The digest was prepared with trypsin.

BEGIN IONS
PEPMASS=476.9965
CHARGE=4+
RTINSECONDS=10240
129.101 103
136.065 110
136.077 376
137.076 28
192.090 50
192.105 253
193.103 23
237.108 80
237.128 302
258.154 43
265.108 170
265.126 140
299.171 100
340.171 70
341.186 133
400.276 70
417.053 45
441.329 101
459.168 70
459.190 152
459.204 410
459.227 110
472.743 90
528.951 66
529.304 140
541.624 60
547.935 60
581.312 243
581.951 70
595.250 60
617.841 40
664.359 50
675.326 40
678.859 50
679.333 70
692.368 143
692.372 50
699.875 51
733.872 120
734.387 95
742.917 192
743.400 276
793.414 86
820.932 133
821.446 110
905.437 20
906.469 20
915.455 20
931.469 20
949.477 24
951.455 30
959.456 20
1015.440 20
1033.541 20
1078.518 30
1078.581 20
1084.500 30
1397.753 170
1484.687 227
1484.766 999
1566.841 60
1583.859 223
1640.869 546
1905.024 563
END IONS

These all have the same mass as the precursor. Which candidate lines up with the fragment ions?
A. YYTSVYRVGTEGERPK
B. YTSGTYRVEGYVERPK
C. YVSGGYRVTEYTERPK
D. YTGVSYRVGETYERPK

Choice D (YTGVSYRVGETYERPK).

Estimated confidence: 99%
Ions assigned:
m/z 136.077: Y immonium
m/z 237.128: a2
m/z 258.154: internal-TGV
m/z 265.126: b2
m/z 400.276: y3
m/z 472.743: parent-NH3^4
m/z 529.304: y4
m/z 581.312: y15^3
m/z 617.841: y10^2
m/z 675.326: y5-NH3
m/z 692.372: y5
m/z 733.872: y12-H2O^2
m/z 734.387: y12-NH3^2
m/z 742.917: y12^2
m/z 793.414: y6
m/z 820.932: y14^2
m/z 821.446: y14^2 M+1
m/z 905.437: y7-NH3
m/z 1078.581: y9
m/z 1397.753: y11
m/z 1484.766: y12
m/z 1566.841: y13-NH3
m/z 1583.859: y13
m/z 1640.869: y14